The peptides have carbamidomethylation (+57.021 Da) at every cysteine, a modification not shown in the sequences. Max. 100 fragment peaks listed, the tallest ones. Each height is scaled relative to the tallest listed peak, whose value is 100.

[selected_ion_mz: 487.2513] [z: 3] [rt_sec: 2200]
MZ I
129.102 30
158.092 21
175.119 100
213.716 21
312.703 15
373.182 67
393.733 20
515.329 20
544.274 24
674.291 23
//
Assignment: RTDWDRDAAVVR
ID confidence: 90%
Modified residues: none
Elemental formula: C61H98N22O20
Monoisotopic mass: 1458.7328 Da
Error: -0.5 ppm
Intensity explained: 73%
Bond coverage: 4 of 11
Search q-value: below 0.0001
Protein match: D-alanine--D-alanine ligase (ddl, A0A4Y4B6H3)
Order not fixed by the main ion series: R1-D3, W4-D5, R6-D7, A8-V11
Explained peaks:
158.092 → y1-NH3
175.119 → y1
373.182 → b3
393.733 → y7++
515.329 → y5
674.291 → b5

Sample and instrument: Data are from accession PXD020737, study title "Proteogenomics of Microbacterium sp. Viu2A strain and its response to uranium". The specimen is from Microbacterium sp. The sample: strain: Viu2A. enzyme=trypsin. The experiment used Q Exactive HF as its mass spectrometer.